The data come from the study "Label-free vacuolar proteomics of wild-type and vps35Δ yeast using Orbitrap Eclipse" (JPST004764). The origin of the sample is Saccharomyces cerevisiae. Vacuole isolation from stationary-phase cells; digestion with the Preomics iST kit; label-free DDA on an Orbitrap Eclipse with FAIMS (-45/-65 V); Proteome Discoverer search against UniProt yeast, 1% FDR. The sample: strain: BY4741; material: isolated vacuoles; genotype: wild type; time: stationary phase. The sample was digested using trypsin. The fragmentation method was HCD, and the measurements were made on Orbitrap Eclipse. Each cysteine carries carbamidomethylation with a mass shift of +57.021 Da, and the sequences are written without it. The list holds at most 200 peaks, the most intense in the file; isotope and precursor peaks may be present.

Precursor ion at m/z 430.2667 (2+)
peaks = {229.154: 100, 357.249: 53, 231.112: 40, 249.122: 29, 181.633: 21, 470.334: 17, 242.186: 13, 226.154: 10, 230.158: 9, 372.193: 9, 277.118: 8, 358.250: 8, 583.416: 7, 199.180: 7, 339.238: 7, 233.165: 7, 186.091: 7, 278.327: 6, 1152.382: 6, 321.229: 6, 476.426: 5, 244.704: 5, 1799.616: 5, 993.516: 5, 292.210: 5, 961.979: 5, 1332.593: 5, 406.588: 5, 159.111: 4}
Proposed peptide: EFLIKPL (prob. 98%)
Modifications: none; Chemical formula: C43H70N8O10; Calculated monoisotopic mass: 858.5215 Da; Bond coverage: 4 of 6; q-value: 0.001; Precursor neutral mass: 858.519 Da; Residues whose order the peaks leave open: E1-F2, P6-L7
Marked peaks: 226.154 -> int(KP) | 229.154 -> y2 | 230.158 -> y2 13C | 242.186 -> int(IK) | 249.122 -> a2 | 277.118 -> b2 | 292.210 -> y5^2 | 339.238 -> y3-H2O | 357.249 -> y3 | 358.250 -> y3 13C | 372.193 -> b3-H2O | 470.334 -> y4 | 583.416 -> y5